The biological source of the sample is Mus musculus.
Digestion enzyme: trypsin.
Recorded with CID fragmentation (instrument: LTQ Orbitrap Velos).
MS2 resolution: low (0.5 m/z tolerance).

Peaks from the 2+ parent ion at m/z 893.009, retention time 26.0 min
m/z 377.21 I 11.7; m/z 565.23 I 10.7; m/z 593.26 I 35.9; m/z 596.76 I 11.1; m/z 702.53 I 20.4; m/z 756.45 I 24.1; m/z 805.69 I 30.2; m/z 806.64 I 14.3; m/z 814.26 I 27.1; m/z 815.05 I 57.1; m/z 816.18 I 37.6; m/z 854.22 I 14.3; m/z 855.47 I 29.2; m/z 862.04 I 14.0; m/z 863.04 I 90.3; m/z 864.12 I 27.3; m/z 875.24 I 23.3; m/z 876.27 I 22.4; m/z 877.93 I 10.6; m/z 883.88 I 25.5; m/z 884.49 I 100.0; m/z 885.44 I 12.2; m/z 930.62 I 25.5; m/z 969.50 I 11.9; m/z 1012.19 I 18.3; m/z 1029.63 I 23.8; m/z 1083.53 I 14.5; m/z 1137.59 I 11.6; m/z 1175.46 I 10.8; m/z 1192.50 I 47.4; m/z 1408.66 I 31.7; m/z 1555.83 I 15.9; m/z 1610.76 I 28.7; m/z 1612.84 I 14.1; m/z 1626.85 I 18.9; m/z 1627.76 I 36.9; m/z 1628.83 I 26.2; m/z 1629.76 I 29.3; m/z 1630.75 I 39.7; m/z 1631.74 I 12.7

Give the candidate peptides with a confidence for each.
[TMT6plex]-FSEYVNNGLK[TMT6plex]R (99%)

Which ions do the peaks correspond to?
- b1, 377.21
- a3, 565.23
- b3, 593.26
- y8++, 596.76
- y4, 702.53
- b4, 756.45
- b5, 855.47
- prec-H2O++, 883.88
- y6, 930.62
- b6, 969.50
- y7, 1029.63
- b7, 1083.53
- y8, 1192.50
- y10, 1408.66
- b10, 1610.76

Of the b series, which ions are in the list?
b1, b3, b4, b5, b6, b7 and b10.